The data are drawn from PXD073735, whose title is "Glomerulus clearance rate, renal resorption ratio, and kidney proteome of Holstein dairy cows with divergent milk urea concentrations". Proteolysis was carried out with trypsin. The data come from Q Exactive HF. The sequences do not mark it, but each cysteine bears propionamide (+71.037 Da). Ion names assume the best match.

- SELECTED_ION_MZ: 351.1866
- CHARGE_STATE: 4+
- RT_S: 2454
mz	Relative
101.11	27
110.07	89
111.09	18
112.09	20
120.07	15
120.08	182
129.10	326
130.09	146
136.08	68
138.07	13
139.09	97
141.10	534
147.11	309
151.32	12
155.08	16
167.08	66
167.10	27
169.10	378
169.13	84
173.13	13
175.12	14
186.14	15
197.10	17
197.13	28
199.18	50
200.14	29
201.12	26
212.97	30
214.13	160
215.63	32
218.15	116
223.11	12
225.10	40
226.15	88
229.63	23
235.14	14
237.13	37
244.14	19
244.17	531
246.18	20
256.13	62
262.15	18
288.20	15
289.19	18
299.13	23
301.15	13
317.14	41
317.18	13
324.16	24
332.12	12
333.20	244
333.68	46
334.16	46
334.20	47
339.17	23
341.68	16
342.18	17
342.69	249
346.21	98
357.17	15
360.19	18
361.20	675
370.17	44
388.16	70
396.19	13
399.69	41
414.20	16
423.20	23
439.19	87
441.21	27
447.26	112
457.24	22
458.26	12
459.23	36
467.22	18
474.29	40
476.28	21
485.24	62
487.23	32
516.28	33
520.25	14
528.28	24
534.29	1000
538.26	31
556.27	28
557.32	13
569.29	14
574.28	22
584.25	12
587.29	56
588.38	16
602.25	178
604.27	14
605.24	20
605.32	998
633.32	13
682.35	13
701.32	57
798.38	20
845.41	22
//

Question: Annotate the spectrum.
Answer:
147.11,y1
244.17,y2
682.35,y6
341.68,y6(2+)
845.41,y7
214.13,b2
361.20,b3
229.63,b4(2+)
557.32,b5
129.10,y1-H2O
130.09,y1-NH3
226.15,y2-H2O
197.10,b2-NH3
186.14,a2
333.20,a3
324.16,int SHV
360.19,int PVY
439.19,int SHVD
487.23,int VYSH
101.11,immonium K
110.07,immonium H
112.09,immonium R-NH3
120.08,immonium F
136.08,immonium Y

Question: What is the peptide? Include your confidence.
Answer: RGFPVYSHVDPK
Confidence in the match: 0.99

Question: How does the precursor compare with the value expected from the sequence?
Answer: -2.0 ppm, based on a calculated m/z of 351.1873.

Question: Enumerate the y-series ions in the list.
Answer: y1, y2, y6 and y7.

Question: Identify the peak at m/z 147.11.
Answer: What appears at m/z 147.11 is y1, namely the last residue (K), charge 1+.